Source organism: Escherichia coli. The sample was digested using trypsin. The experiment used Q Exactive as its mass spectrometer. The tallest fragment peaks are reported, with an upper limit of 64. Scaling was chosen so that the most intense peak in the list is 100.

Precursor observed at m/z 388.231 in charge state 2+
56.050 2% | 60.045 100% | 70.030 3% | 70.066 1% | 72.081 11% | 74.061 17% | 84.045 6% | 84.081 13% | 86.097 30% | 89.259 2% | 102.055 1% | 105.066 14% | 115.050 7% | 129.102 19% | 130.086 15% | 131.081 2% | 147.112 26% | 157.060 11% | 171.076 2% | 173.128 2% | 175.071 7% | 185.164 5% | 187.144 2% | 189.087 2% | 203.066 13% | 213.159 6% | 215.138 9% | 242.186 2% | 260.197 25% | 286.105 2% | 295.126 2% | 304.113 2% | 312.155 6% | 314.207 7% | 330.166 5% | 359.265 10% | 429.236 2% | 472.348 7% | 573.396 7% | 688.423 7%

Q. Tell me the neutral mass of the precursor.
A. 774.447 Da, where the mass equals 2 times (m/z − 1.00728).

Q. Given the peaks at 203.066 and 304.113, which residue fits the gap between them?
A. It works out to 101.047, which fits threonine (T) (residue mass 101.048).

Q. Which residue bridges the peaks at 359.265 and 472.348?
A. Gap: 113.083 | Match: leucine or isoleucine (L/I) | Residue mass: 113.084

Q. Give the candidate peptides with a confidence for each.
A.
1. SN(deam)TIVLK [secure]

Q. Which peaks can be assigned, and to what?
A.
y1+	147.112
y2+	260.197
y3+	359.265
y4+	472.348
y5+	573.396
y6+	688.423
b2+	203.066
b3+	304.113
y1-H2O+	129.102
y1-NH3+	130.086
y2-H2O+	242.186
b3-H2O+	286.105
a1+	60.045
a2+	175.071
int IV-CO	185.164
int TI-CO	187.144
int IV	213.159
int TI	215.138
int N(deam)TI-H2O	312.155
int TIV	314.207
int N(deam)TI	330.166
int N(deam)TIV	429.236
Imm-V	72.081
Imm-T	74.061
Imm-K-NH3	84.081
Imm-L/I	86.097

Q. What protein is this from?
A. Large ribosomal subunit protein uL23 (rplW, P0ADZ2), residues 27 to 33.

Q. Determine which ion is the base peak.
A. You are looking at a1+ at m/z 60.045, which corresponds to the first residue (S), charge 1+, minus CO.